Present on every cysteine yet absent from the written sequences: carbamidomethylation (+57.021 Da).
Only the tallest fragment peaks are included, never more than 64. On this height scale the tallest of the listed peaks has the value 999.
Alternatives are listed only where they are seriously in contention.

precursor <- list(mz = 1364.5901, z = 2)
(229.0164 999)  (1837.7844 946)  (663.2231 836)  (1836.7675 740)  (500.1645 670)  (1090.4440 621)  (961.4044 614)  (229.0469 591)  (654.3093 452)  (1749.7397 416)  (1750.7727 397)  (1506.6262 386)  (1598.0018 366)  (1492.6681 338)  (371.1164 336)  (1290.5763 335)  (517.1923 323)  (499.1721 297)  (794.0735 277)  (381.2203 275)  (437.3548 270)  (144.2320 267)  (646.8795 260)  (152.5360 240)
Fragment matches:
mz,ion
381.2203,y3
654.3093,y6
961.4044,y8
1090.4440,y9
1290.5763,y11
1506.6262,y13
1749.7397,y15
1836.7675,y16
517.1923,b5
371.1164,b4-NH3
499.1721,b5-H2O
500.1645,b5-NH3
663.2231,b6-NH3
1750.7727,b16-NH3
1837.7844,y16 isotope
Best hit: QSDGEYLVSGWSETVEFCTGDYAK (fairly high)
Formula: C119H170N28O44S
Monoisotopic mass: 2727.1646 Da
Mass error: +0.4 ppm
Explained intensity: 68%
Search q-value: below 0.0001
Protein match: Phytanoyl-CoA hydroxylase-interacting protein (PHYHIP, Q92561)
Position in protein: 94-117
Species: Homo sapiens
Precursor neutral mass: 2727.166 Da
Residues the ladder does not order: Q1-E5, Y6-V8, G10-W11, S12-E13, T14-V15, F17-C18, T19-D21, Y22-K24

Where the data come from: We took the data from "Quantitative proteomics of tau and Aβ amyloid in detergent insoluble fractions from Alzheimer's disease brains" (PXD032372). Derived from Homo sapiens. Sample conditions: material: frontal cortex; clinical group: Alzheimer's disease. The protein sample was treated with trypsin for digestion. Mass spectrometer: Orbitrap Eclipse. Fragmentation method: HCD.